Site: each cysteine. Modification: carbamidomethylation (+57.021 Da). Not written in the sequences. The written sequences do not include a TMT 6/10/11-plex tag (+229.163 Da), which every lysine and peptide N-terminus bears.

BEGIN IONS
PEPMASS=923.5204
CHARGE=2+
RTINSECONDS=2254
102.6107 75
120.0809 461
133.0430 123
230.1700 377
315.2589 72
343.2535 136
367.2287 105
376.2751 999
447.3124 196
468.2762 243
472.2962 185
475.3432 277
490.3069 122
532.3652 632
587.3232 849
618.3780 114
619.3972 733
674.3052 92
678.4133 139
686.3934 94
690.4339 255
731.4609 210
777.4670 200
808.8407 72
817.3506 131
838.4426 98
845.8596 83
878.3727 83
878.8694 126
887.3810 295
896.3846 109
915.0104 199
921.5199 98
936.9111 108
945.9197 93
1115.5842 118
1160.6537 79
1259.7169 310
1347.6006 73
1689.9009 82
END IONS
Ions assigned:
* 376.2751 = y1
* 447.3124 = y2
* 618.3780 = y4
* 731.4609 = y5
* 1160.6537 = y9
* 1259.7169 = y10
* 343.2535 = b1
* 472.2962 = b2
* 587.3232 = b3
* 686.3934 = b4
* 1115.5842 = b8
* 315.2589 = a1
* 915.0104 = prec-NH3^2
* 230.1700 = tag ion
Proposed sequence: LEN[+0.9840]VTVNDLGNAK
Match confidence: 99%
Other contenders: n/a
Modified residues: deamidation on N3; Elemental formula: C74[13C]8H138N18[15N]2O27; Bond coverage: 8 of 12; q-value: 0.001; From protein: Chaperonin GroEL (groL, A0A6P1ZMB9); Species: Oceanidesulfovibrio marinus; Order not fixed by the main ion series: T5-D8, G10-N11

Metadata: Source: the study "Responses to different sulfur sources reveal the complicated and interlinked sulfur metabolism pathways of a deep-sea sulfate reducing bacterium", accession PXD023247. Sample source (organism): Oceanidesulfovibrio marinus. The sample: run type: fraction series; strain: CS1; material: cells. Peptides were generated by digestion with trypsin. Instrument and fragmentation method: Q Exactive Plus, HCD.